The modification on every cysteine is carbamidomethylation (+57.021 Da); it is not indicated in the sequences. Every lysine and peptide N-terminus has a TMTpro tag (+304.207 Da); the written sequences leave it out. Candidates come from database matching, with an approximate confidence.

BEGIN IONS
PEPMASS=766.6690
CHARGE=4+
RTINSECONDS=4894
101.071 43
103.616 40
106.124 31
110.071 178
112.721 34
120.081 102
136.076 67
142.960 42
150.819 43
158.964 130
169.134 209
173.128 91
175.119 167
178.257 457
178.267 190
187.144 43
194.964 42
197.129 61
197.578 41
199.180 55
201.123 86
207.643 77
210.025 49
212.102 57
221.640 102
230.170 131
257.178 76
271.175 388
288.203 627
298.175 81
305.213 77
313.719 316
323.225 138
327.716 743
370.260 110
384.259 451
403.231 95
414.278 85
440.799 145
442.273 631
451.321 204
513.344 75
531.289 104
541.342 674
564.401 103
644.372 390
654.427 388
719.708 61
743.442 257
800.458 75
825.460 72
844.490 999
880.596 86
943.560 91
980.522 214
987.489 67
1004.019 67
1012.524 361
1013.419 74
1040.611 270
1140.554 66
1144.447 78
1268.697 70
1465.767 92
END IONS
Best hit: HVIIIMTDGLHNM(ox)GGNPVTVIQDIR
Match probability: 0.50
Not ruled out: HVIIIM(ox)TDGLHNMGGNPVTVIQDIR (confidence 0.45)
Labelled peaks for the leading candidate: 101.071 [imm. Q] | 110.071 [imm. H] | 169.134 [PV-CO internal] | 173.128 [VT-CO internal] | 175.119 [y1] | 197.129 [PV internal] | 201.123 [VT internal] | 212.102 [NP internal] | 221.640 [b1^2] | 271.175 [b2^2] | 288.203 [y2] | 298.175 [PVT internal] | 305.213 [tag ion] | 327.716 [b3^2] | 384.259 [b4^2] | 403.231 [y3] | 414.278 [a1] | 440.799 [b5^2] | 442.273 [b1] | 513.344 [a2] | 531.289 [y4] | 541.342 [b2] | 644.372 [y5] | 654.427 [b3] | 743.442 [y6] | 844.490 [y7] | 880.596 [b5] | 943.560 [y8] | 1004.019 [b16-NH3^2] | 1012.524 [b16^2] | 1040.611 [y9] | 1140.554 [y21-NH3^2] | 1268.697 [y12]

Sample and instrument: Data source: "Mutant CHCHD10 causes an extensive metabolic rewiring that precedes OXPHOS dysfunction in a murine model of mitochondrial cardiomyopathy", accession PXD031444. This sample is of Mus musculus origin. Sample details: material: heart. The protease here was trypsin. Run on Orbitrap Fusion Lumos, fragmented with HCD.